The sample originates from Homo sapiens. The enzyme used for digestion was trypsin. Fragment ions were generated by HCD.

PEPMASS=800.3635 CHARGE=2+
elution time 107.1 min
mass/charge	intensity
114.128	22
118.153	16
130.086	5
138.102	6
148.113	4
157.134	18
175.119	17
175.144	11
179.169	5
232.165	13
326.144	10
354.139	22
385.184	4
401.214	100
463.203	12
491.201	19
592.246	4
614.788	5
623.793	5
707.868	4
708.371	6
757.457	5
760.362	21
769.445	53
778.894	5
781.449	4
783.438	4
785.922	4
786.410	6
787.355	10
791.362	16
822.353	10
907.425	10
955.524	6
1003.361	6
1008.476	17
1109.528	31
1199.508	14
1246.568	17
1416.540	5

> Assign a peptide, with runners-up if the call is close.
{"(ac)-SSHHTTFPFDPER": "99%"}

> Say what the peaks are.
y3 (401.21), y9 (1109.53), b3 (354.14), y6 (760.36), b4 (491.20), y10 (1246.57), y1 (175.12), y8 (1008.48), prec-H2O²⁺ (791.36), b10 (1199.51), a4 (463.20), a3 (326.14), y7 (907.43), b7-H2O (822.35), y10²⁺ (623.79), y10-H2O²⁺ (614.79), b5 (592.25)

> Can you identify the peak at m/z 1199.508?
Assignment for m/z 1199.508: b10, i.e. the first 10 residues (SSHHTTFPFD), charge 1+.

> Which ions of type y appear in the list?
y1, y3, y6, y7, y8, y9 and y10.

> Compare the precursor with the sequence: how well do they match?
Error in ppm: +0.7 (calculated m/z 800.3630).

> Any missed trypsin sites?
No missed sites.